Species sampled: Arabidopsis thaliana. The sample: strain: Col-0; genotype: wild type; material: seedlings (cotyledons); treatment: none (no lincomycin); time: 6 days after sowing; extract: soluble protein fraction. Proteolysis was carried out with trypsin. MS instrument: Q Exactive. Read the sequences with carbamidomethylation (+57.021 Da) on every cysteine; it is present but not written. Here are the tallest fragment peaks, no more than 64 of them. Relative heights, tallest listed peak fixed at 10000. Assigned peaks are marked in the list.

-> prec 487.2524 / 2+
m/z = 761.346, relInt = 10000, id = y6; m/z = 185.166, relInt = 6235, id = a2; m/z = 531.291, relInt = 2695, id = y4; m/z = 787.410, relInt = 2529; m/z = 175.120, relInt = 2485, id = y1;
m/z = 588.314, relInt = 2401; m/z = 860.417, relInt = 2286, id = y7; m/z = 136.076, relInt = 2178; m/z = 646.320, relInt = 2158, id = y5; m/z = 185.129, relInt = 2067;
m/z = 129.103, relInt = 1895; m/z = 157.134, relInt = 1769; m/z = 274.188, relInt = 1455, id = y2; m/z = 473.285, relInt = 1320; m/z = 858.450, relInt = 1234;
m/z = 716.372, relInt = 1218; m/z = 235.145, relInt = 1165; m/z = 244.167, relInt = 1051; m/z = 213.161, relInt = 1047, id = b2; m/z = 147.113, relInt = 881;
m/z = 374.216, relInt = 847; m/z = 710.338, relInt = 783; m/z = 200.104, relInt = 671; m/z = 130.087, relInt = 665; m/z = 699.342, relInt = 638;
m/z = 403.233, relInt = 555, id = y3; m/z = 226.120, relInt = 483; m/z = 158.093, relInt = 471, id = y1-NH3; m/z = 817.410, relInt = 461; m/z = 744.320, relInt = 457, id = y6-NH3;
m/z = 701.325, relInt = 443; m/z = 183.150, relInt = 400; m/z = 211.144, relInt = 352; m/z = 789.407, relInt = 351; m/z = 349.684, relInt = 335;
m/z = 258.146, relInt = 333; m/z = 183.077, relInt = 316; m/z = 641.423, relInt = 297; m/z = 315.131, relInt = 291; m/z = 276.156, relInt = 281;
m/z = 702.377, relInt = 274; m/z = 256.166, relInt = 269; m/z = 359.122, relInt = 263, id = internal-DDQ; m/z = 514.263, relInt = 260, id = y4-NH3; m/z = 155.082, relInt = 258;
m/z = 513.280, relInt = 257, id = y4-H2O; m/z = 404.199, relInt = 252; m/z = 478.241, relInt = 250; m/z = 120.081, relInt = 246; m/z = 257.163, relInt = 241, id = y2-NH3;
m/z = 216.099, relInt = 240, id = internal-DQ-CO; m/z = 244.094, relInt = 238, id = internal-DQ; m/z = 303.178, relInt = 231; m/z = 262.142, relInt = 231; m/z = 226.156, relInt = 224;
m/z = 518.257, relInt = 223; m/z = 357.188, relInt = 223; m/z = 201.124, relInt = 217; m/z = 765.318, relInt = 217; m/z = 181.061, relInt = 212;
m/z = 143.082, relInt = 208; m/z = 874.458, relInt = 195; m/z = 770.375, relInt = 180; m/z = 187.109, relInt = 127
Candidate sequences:
#1 LVDDQEVR - almost certain, 99%
Chemical formula: C40H68N12O16 | Precursor error: +2.7 ppm | Explained intensity: 50% | Cleavages seen: 7 of 7 | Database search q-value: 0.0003 | Residues the ladder does not order: none